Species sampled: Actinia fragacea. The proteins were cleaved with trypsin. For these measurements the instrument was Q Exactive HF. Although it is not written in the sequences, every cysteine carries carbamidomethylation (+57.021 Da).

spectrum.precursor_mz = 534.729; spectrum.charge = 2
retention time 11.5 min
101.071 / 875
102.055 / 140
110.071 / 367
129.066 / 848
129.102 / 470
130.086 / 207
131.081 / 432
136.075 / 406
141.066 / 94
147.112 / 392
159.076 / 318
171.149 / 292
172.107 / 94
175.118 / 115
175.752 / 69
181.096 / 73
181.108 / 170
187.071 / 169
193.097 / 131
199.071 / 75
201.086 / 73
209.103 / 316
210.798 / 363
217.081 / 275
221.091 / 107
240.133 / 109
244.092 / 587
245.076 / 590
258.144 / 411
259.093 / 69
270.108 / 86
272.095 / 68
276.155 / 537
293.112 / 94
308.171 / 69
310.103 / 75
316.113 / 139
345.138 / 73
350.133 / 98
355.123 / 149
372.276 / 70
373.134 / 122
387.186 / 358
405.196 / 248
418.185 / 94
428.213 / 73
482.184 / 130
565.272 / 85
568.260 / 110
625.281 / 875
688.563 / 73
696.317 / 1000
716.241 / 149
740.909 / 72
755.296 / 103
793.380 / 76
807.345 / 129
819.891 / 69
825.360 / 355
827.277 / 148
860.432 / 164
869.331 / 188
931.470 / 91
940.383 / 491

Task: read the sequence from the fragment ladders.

The precursor is at m/z 534.729, its charge is 2+, and its neutral mass is 1067.443 Da.

Reading the y ions from the C-terminus, with water plus a proton (19.018) as the start:
y1 147.112: +128.094 = K
y2 276.155: +129.043 = E
y3 405.196: +129.041 = E
y4 568.260: +163.064 = Y
y5 625.281: +57.021 = G
y6 696.317: +71.036 = A
y7 825.360: +129.043 = E
y8 940.383: +115.023 = D
Between the last y ion and the whole peptide (MH+): 128.07 = a gap consistent with Q, or A + G

In the b series, reading runs from the N-terminus and begins at a proton (1.007):
b(n) 129.066: +128.059 = a gap consistent with Q, or A + G
b(n) 244.092: +115.026 = D
b(n) 373.134: +129.042 = E

The steps fix [128.059]DEAGYEEK, where a mass stands for residues that they leave open.

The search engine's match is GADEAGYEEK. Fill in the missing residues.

128.059: GA, 128.059 by calculation
Peptide mass: 1067.441 Da (calculated).

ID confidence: 99%
Labelled peaks: y6 696.317, a2 101.071, y5 625.281, b2 129.066, int DE 245.076, b3 244.092, y2 276.155, y8 940.383, y1-H2O 129.102, y2-H2O 258.144, imm(Y) 136.075, y1 147.112, y3-H2O 387.186, y7 825.360, int AD-CO 159.076, int DE-CO 217.081, y3 405.196, y1-NH3 130.086, int AD 187.071, b4-H2O 355.123, imm(E) 102.055, int ADE 316.113, int GY-CO 193.097, y7-H2O 807.345, b4 373.134, y4 568.260, int GY 221.091, int GYE 350.133, int YE 293.112, int EA 201.086, a4 345.138, int EE 259.093
Probable second peptide in the scan: HAVQELDEK [z=2] - b2 209.103, b3 308.171, b5 565.272, b7 793.380, y7 860.432, y8 931.470